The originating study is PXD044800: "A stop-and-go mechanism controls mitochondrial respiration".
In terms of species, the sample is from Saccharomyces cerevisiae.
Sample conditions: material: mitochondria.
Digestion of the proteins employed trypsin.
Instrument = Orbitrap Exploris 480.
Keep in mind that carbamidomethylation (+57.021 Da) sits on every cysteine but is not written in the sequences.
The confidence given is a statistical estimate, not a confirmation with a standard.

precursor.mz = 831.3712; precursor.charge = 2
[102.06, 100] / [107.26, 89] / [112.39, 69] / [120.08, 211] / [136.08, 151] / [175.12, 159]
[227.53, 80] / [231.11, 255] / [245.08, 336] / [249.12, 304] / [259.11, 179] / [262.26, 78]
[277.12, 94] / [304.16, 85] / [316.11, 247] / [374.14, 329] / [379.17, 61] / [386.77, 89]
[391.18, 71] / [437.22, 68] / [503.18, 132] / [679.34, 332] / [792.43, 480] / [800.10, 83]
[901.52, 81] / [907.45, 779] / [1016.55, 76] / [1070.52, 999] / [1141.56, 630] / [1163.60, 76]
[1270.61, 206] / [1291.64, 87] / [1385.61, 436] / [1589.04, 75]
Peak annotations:
102.06 a1
120.08 imm(F)
136.08 imm(Y)
175.12 y1
245.08 int(DE)
249.12 a2
259.11 b2-H2O
277.12 b2
304.16 y2
316.11 int(DEA)
374.14 b3-H2O
503.18 b4-H2O
679.34 y5
792.43 y6
907.45 y7
1070.52 y8
1141.56 y9
1270.61 y10
1385.61 y11
ID: EFDEAYDLFEVQ(deam)R 99%
Formula: C75H104N16O27
Mass error: +1.3 ppm
Protein: Cytochrome c oxidase subunit 6, mitochondrial (COX6, P00427)
Taxon: Saccharomyces cerevisiae